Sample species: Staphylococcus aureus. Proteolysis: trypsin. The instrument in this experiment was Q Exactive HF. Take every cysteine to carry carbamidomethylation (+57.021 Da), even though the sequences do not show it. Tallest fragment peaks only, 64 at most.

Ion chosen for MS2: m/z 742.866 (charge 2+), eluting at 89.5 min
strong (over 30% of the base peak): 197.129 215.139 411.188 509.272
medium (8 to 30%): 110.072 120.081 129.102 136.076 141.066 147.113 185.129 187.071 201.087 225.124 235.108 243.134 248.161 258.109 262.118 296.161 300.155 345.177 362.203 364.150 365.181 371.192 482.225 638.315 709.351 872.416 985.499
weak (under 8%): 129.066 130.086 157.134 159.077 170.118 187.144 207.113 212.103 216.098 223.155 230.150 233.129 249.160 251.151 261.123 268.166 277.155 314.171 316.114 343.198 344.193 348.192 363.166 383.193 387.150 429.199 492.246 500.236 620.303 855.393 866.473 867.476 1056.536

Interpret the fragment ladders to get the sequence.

For precursor m/z 742.866 and charge 2+: neutral mass 1483.717 Da.

y ions in order from the C-terminus, measured from water plus a proton (19.018):
y1 147.113: +128.095 = K
y2 248.161: +101.048 = T
y3 362.203: +114.042 = N
y4 509.272: +147.069 = F
y5 638.315: +129.043 = E
y6 709.351: +71.036 = A
y7 872.416: +163.065 = Y
y8 985.499: +113.083 = L/I
y9 1056.536: +71.037 = A
Gap from the last y ion to MH+: 428.19 = unidentified residues

b series, read from the N-terminus, starting from a proton (1.007):
b2 243.134: +242.127 = a mass that would fit E + L/I, or K + N
b3 314.171: +71.037 = A
b4 429.199: +115.028 = D
b5 500.236: +71.037 = A

Together the steps give (242.127 Da)ADALYAEFNTK, with each open stretch written as its mass. L stands for leucine or isoleucine, which have the same mass.

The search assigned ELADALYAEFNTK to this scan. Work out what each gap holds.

EL weighs 242.127, for the gap of 242.127.
Total: 1483.719 Da calculated, 1483.717 Da from the precursor.

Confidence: almost certain, 99%
Assignments: y1 = 147.113, y2 = 248.161, y3 = 362.203, y4 = 509.272, y5 = 638.315, y6 = 709.351, y7 = 872.416, y8 = 985.499, y9 = 1056.536, b2 = 243.134, b3 = 314.171, b4 = 429.199, b5 = 500.236, y1-H2O = 129.102, y1-NH3 = 130.086, y2-H2O = 230.150, y3-H2O = 344.193, y3-NH3 = 345.177, y4-NH3 = 492.246, y5-H2O = 620.303, y7-NH3 = 855.393, b2-H2O = 225.124, b3-H2O = 296.161, b4-H2O = 411.188, b5-H2O = 482.225, a2 = 215.139, internal LA-CO = 157.134, internal AD-CO = 159.077, internal LA = 185.129, internal AD = 187.071, internal AE = 201.087, internal YA-CO = 207.113, internal NT = 216.098, internal YA = 235.108, internal LY-CO = 249.160, internal ADA = 258.109, internal FN = 262.118, internal LY = 277.155, internal LAD = 300.155, internal ALY = 348.192, internal FNT = 363.166, internal YAE = 364.150, internal LADA = 371.192, imm. F = 120.081, imm. Y = 136.076